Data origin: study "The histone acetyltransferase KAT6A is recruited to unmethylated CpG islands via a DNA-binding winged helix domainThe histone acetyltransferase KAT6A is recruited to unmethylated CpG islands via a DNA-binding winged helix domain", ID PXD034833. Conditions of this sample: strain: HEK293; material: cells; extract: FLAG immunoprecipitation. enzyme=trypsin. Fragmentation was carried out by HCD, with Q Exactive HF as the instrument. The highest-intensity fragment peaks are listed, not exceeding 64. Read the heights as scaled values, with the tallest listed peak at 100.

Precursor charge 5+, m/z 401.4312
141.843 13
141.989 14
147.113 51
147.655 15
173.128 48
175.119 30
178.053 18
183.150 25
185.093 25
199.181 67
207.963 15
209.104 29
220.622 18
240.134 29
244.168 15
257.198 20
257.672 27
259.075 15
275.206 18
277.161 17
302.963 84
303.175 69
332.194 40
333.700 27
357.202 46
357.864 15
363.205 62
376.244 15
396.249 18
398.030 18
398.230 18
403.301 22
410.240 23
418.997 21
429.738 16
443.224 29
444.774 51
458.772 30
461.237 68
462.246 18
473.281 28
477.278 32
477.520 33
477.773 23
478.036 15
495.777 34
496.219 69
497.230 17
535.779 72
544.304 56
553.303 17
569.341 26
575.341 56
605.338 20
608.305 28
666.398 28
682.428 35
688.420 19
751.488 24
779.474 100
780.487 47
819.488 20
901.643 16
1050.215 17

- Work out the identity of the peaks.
  147.11 = y1; 183.15 = a2; 257.20 = y2-H2O; 257.67 = y4-H2O++; 275.21 = y2; 277.16 = b5++; 333.70 = b6++; 363.21 = y9+++; 398.03 = prec-NH3^5; 398.23 = prec-NH3^5 13C; 403.30 = y3; 458.77 = b8++; 495.78 = y8++; 544.30 = y9++; 553.30 = b5; 666.40 = b6; 751.49 = a7; 779.47 = b7

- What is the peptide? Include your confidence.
  * PLARDLLHPSLEEEKKK (99%)